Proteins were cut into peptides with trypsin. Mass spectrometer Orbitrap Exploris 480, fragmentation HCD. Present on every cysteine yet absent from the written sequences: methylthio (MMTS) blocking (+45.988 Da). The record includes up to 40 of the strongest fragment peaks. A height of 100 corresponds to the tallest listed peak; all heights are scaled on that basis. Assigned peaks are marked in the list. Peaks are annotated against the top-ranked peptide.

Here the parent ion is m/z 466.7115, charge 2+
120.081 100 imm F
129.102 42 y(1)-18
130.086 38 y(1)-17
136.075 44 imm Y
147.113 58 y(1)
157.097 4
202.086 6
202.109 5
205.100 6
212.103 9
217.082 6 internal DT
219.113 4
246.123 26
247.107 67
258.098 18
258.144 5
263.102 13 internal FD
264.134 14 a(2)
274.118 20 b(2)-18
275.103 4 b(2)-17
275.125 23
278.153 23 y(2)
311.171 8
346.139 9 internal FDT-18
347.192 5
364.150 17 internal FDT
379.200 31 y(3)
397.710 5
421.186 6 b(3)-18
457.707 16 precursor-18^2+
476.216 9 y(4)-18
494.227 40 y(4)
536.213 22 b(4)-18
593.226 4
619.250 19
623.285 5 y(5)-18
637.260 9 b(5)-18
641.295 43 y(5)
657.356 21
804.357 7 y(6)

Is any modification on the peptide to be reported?
Negative.

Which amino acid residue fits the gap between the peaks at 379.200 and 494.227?
It works out to 115.027, which fits aspartate (D) (residue mass 115.027).

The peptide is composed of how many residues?
7 residues long.

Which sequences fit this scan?
1. QYFDTMK: secure, 99%

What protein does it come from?
Band 7 domain-containing protein (AXG93_2528s1050, A0A176WNL3), residues 239 to 245; number of other genes with the same peptide: 1.

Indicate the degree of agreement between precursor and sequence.
From the calculated m/z, 466.7128, an error of -2.7 ppm follows.

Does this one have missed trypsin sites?
No site was missed.